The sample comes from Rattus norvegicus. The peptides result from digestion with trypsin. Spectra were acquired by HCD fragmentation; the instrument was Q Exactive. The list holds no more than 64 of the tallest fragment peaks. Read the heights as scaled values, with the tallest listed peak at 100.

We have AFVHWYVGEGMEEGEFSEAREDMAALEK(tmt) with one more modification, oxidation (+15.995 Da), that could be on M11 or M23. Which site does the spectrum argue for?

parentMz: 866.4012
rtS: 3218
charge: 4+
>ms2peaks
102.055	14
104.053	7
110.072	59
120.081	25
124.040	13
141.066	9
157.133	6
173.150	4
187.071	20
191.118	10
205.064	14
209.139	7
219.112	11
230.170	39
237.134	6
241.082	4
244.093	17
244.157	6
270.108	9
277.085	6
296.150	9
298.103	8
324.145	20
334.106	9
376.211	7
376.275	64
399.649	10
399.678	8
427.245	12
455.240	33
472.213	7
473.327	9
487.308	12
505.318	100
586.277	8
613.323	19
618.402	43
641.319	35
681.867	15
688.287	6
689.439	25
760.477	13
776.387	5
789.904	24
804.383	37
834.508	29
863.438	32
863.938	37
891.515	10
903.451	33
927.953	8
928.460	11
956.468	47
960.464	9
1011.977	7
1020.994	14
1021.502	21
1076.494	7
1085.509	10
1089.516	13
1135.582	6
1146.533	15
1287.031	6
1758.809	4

With the modification at M11, the peptide reads AFVHWYVGEGM(ox)EEGEFSEAREDMAALEK(tmt). y12(2+) at 789.904, y13(2+) at 863.438 and y15(2+) at 956.468 can be explained by M11 but not by M23.

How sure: 0.99
Identified fragments: [(376.275, "y1"), (505.318, "y2"), (618.402, "y3"), (689.439, "y4"), (760.477, "y5"), (891.515, "y6"), (1135.582, "y8"), (681.867, "y10(2+)"), (789.904, "y12(2+)"), (863.438, "y13(2+)"), (927.953, "y14(2+)"), (956.468, "y15(2+)"), (1020.994, "y16(2+)"), (1085.509, "y17(2+)"), (219.112, "b2"), (455.240, "b4"), (641.319, "b5"), (804.383, "b6"), (903.451, "b7"), (960.464, "b8"), (1089.516, "b9"), (1146.533, "b10"), (487.308, "y2-18"), (244.157, "y2-18(2+)"), (1011.977, "y16-18(2+)"), (191.118, "a2"), (427.245, "a4"), (613.323, "a5"), (776.387, "a6"), (187.071, "internal GE"), (205.064, "internal GM(ox)"), (209.139, "internal VH-28"), (237.134, "internal VH"), (244.093, "internal GEG"), (277.085, "internal M(ox)E"), (296.150, "internal HW-28"), (324.145, "internal HW"), (334.106, "internal EGM(ox)"), (472.213, "internal ARED"), (586.277, "internal VHWY"), (102.055, "imm E"), (104.053, "imm M"), (110.072, "imm H"), (120.081, "imm F"), (230.170, "whole tag"), (863.938, "y13(2+) 13C"), (928.460, "y14(2+) 13C"), (1021.502, "y16(2+) 13C")]